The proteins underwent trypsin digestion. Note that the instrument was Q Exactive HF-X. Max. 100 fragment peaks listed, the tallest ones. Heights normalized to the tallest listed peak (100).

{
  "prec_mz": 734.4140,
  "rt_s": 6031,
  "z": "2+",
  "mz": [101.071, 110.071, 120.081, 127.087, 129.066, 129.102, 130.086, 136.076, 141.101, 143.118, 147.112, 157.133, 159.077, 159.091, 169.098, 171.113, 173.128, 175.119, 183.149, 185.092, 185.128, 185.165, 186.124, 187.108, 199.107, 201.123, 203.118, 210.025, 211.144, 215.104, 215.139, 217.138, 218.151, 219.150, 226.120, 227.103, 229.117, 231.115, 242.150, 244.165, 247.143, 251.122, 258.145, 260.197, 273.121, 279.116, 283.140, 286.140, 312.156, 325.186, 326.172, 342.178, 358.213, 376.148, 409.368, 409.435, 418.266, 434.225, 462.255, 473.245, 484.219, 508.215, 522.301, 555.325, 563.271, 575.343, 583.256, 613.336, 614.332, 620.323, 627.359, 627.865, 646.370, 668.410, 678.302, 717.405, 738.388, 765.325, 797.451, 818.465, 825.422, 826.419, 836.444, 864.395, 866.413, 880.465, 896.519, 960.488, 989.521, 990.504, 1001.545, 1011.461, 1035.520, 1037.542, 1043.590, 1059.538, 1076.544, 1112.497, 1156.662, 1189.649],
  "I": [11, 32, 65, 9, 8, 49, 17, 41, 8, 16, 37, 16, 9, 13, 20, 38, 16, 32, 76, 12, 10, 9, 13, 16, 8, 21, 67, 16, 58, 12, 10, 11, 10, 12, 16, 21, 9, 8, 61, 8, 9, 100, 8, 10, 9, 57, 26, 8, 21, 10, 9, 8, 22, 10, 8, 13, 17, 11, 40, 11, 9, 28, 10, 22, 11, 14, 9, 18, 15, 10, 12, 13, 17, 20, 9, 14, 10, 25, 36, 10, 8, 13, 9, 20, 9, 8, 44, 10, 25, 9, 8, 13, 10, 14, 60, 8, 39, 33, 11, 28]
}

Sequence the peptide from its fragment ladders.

The precursor m/z of 734.4140 at charge 2+ translates to a neutral mass of 1466.813 Da.

y fragments, read from the C-terminus, starting with one water and one proton (19.018):
y1 147.112: +128.094 = K
y2 260.197: +113.085 = L/I
y4 418.266: +158.069 = a gap, perhaps A + S, or G + T
y5 555.325: +137.059 = H
y6 668.410: +113.085 = L/I
y7 797.451: +129.041 = E
y8 896.519: +99.068 = V
y9 1043.590: +147.071 = F
y10 1156.662: +113.072 = L/I
From the last y ion to the intact peptide (MH+): 311.16 = a stretch that the mass alone does not identify

b series, N-terminal residue first, counted from a proton (1.007):
b2 215.104: +214.097 = a gap, perhaps D + V
b3 312.156: +97.052 = P

Putting the steps together: {214.097}PLFVELH{158.069}LK. This is not a full sequence. L stands for leucine or isoleucine, which have the same mass.

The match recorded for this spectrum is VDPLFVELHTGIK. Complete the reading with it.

214.097 = VD (calculated 214.095)
158.069 = TG (calculated 158.069)
The peptide's calculated mass is 1466.813 Da.

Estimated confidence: confident
Assignments: 110.071 [imm(H)], 120.081 [imm(F)], 129.102 [y1-H2O], 130.086 [y1-NH3], 147.112 [y1], 187.108 [a2], 215.104 [b2], 260.197 [y2], 312.156 [b3], 326.172 [internal-DPL], 358.213 [internal-PLF], 418.266 [y4], 522.301 [y9²⁺], 555.325 [y5], 668.410 [y6], 797.451 [y7], 896.519 [y8], 1043.590 [y9], 1156.662 [y10]